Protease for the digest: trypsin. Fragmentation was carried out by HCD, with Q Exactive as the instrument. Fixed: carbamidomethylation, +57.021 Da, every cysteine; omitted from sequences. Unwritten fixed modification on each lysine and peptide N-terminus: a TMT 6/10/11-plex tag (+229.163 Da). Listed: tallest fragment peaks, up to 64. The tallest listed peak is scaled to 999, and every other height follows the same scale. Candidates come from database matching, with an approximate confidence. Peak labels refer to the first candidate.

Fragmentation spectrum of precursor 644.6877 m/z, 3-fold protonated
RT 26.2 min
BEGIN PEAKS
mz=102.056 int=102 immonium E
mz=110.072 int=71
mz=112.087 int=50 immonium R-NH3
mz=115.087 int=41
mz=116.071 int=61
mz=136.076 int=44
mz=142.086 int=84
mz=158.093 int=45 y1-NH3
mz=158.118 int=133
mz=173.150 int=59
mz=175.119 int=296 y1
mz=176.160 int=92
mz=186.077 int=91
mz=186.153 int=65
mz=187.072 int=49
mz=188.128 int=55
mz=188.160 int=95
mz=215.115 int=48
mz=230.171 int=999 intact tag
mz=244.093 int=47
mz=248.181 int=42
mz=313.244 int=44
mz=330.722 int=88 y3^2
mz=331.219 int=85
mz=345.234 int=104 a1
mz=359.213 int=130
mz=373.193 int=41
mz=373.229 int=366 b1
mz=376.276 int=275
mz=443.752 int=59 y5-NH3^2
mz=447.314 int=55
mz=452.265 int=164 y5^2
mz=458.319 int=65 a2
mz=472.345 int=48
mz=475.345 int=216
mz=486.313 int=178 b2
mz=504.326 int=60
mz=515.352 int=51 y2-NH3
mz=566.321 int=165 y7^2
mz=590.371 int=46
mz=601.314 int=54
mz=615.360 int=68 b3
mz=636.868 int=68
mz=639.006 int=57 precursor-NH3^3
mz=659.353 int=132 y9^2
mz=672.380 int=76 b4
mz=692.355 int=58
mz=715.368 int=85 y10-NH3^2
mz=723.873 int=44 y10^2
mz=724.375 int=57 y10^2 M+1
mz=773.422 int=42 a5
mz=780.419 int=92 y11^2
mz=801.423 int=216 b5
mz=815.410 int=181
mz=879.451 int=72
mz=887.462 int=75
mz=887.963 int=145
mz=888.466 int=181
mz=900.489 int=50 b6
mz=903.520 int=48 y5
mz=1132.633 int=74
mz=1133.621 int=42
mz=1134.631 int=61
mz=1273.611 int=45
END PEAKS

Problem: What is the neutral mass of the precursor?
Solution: Take the m/z, subtract 1.00728, multiply what remains by 3, and you get 1931.041 Da.

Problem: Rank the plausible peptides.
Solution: E[Methyl]LEGEVENEQKR
Reliability: probable

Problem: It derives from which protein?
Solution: Myosin-1 (Myh1, Q5SX40), residues 1828 to 1839 (not unique: other genes encoding it, 1).

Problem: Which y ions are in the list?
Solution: y1, y3, y5, y7, y9, y10 and y11.

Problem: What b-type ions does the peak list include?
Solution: b1, b2, b3, b4, b5 and b6.

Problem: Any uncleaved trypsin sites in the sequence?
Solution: 1 in total, after K11.